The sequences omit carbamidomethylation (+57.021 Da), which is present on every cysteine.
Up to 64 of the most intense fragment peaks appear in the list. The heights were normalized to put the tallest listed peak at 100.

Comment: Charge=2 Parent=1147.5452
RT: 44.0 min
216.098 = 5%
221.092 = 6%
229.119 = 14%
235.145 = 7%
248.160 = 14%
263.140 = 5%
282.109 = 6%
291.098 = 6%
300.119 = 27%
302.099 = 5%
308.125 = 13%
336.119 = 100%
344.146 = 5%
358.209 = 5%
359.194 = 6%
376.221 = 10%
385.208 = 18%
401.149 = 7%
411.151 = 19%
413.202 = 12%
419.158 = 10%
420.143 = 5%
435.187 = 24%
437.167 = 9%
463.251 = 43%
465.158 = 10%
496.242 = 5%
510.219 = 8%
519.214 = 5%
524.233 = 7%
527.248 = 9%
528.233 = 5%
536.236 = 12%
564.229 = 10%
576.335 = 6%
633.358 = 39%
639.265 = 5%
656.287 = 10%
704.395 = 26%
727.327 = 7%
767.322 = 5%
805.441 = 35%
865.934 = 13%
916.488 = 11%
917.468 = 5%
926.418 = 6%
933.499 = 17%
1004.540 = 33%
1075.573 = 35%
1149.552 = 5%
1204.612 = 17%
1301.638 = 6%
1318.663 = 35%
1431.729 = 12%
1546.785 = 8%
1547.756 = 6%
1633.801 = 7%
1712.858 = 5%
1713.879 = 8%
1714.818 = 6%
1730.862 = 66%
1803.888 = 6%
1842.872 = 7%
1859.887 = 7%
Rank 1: DGYVEPSDINEAAQTAGLSQTK (prob. 0.99)
Modified residues: none; Theoretical neutral mass: 2293.0710 Da; Precursor error: +2.1 ppm; Explained intensity: 79%; Bonds covered: 18 of 21; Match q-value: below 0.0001; From protein: DUF3052 domain-containing protein (OGH68_10710, A0ABY6I4L4); Location: 101-122; Organism: Streptomyces peucetius; Neutral mass: 2293.076 Da; Residues the ladder does not order: D1-Y3, T21-K22
Interpreted peaks: 216.098 [int. SQ] | 221.092 [int. GY] | 229.119 [int. VE] | 235.145 [int. YV-28] | 248.160 [y2] | 263.140 [int. YV] | 282.109 [int. PSD-18] | 300.119 [int. PSD] | 308.125 [a3] | 336.119 [b3] | 358.209 [y3-18] | 359.194 [y3-17] | 376.221 [y3] | 413.202 [int. VEPS] | 435.187 [b4] | 463.251 [y4] | 527.248 [int. PSDIN] | 536.236 [a5] | 564.229 [b5] | 576.335 [y5] | 633.358 [y6] | 656.287 [int. PSDINE] | 704.395 [y7] | 805.441 [y8] | 865.934 [y17^2] | 933.499 [y9] | 1004.540 [y10] | 1075.573 [y11] | 1204.612 [y12] | 1301.638 [y13-17] | 1318.663 [y13] | 1431.729 [y14] | 1546.785 [y15] | 1633.801 [y16] | 1712.858 [y17-18] | 1730.862 [y17] | 1842.872 [y18-17] | 1859.887 [y18]

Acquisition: Taxonomy: Streptomyces peucetius subsp. caesius. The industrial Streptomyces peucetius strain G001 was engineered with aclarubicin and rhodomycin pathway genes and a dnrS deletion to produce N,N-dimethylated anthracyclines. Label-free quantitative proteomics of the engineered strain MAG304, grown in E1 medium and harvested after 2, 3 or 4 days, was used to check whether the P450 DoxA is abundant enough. Peptides were produced with trypsin as the protease. Spectra were recorded on Q Exactive HF using HCD fragmentation.